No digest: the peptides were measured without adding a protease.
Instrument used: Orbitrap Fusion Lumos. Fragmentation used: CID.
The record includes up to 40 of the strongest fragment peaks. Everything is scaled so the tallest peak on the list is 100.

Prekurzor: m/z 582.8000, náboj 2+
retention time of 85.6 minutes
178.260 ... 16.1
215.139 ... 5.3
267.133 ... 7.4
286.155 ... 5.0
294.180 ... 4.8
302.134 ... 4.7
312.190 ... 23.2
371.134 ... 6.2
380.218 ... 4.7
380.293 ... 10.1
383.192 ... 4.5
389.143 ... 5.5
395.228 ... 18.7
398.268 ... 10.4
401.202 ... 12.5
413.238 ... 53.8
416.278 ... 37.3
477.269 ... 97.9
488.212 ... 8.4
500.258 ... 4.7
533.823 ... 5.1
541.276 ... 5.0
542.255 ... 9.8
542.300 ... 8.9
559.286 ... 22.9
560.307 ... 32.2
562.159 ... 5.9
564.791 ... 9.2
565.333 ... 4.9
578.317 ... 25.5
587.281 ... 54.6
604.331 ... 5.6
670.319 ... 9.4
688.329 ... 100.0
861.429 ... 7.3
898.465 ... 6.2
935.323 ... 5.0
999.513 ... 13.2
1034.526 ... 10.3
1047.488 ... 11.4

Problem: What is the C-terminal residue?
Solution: Phenylalanine (F).

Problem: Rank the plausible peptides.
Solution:
* VWSDVTPLTF: 0.99

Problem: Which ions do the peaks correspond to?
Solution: 215.14 LT internal, 267.13 y2, 286.16 b2, 294.18 TPL-H2O internal, 302.13 SDV internal, 312.19 TPL internal, 371.13 WSD-H2O internal, 380.22 y3, 389.14 WSD internal, 413.24 TPLT internal, 477.27 y4, 488.21 b4, 559.29 a5, 560.31 y5-H2O, 578.32 y5, 587.28 b5, 670.32 b6-H2O, 688.33 b6, 861.43 y8-H2O, 898.47 b8, 999.51 b9

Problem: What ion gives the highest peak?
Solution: The ion b6 accounts for m/z 688.329: the first 6 residues (VWSDVT), charge 1+.

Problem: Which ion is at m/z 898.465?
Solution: The m/z 898.465 peak is b8, meaning the first 8 residues (VWSDVTPL), charge 1+.

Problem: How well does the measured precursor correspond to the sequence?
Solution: Calc. m/z 582.8004, error -0.7 ppm.